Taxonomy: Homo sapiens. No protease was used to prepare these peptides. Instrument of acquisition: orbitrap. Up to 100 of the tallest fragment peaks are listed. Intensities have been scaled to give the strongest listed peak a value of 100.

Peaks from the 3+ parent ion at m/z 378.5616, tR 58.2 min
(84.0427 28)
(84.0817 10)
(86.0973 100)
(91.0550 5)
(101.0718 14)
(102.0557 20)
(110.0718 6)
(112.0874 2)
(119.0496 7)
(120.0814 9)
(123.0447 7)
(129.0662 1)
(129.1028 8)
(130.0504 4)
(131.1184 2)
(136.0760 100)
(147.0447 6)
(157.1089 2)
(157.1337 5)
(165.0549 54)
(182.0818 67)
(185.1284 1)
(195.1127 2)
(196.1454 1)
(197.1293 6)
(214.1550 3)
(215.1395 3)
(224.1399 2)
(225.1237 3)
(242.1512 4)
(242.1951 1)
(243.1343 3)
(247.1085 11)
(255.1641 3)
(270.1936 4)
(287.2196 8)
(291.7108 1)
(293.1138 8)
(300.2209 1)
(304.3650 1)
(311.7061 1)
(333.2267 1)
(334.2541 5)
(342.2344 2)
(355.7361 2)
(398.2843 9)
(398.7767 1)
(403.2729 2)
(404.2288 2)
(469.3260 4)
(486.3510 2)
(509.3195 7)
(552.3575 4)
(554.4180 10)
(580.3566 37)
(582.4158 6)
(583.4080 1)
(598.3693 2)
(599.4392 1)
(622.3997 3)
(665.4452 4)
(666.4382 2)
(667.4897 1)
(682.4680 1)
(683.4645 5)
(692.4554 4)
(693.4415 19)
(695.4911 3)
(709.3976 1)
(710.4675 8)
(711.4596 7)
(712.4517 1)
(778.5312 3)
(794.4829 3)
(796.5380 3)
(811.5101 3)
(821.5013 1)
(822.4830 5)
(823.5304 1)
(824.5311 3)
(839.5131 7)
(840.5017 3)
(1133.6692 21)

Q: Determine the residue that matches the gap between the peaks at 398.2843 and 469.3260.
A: Gap of 71.0417 observed, consistent with residue mass 71.0371 for alanine (A).

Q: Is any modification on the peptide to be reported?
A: No.

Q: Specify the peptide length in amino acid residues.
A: Its length is 9 residues.

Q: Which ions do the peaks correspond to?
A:
182.08 → y(1)
270.19 → b(2)
398.28 → b(3)
469.33 → b(4)
582.42 → b(5)
291.71 → b(5)²⁺
710.47 → b(6)
355.74 → b(6)²⁺
293.11 → y(2)-H2O
692.46 → b(6)-H2O
693.44 → b(6)-NH3
403.27 → b(7)-H2O²⁺
242.20 → a(2)
554.42 → a(5)
1133.67 → prec
157.13 → AI-CO internal
185.13 → AI internal
214.16 → IQ-CO internal
215.14 → LE-CO internal
225.12 → LE-H2O internal
242.15 → IQ internal
243.13 → LE internal
84.08 → immonium K-NH3
86.10 → immonium L/I
101.07 → immonium Q
102.06 → immonium E
112.09 → immonium R-NH3
136.08 → immonium Y

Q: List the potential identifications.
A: RIKAIQLEY
Reliability: 99%